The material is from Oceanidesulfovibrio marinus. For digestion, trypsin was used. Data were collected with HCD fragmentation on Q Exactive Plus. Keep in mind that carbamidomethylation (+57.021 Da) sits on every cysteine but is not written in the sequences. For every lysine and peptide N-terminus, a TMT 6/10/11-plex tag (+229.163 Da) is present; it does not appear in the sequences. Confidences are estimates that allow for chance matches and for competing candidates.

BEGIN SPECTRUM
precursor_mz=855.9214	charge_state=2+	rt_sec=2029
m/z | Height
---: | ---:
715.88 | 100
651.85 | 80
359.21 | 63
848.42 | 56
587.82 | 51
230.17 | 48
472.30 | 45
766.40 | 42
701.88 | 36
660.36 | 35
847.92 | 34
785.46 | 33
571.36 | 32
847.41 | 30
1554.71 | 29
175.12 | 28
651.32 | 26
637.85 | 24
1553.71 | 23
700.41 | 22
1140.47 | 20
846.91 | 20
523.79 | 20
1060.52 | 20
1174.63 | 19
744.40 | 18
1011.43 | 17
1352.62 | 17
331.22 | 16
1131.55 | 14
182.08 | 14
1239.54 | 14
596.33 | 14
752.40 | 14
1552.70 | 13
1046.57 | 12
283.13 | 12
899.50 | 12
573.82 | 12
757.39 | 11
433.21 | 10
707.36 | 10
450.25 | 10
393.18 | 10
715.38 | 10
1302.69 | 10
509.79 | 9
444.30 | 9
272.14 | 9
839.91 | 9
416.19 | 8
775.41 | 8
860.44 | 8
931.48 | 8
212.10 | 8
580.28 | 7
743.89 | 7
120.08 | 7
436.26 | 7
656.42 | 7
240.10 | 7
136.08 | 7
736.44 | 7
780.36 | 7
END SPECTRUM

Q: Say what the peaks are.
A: [(175.12, "y1"), (433.21, "y4"), (580.28, "y5"), (651.32, "y6"), (780.36, "y7"), (1011.43, "y9"), (1140.47, "y10"), (1239.54, "y11"), (1352.62, "y12"), (359.21, "b1"), (472.30, "b2"), (571.36, "b3"), (700.41, "b4"), (860.44, "b5"), (931.48, "b6"), (1060.52, "b7"), (1131.55, "b8"), (272.14, "y2-NH3"), (416.19, "y4-NH3"), (331.22, "a1"), (444.30, "a2"), (846.91, "parent-H2O²⁺"), (847.41, "parent-NH3²⁺"), (120.08, "immonium F"), (230.17, "cleaved tag"), (847.92, "parent-NH3²⁺ iso1"), (848.42, "parent-NH3²⁺ iso2")]

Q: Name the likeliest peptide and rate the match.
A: ELVECAEAFGSNR
Certainty: 99%

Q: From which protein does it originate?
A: Proline/glycine betaine ABC transporter permease (DQK91_03145, A0A6P1ZMT7), residues 182 to 194.

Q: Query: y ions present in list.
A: y1, y4, y5, y6, y7, y9, y10, y11 and y12.

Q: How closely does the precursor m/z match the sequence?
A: m/z (calc) = 855.9196; error = +2.1 ppm.

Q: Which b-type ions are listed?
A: b1, b2, b3, b4, b5, b6, b7 and b8.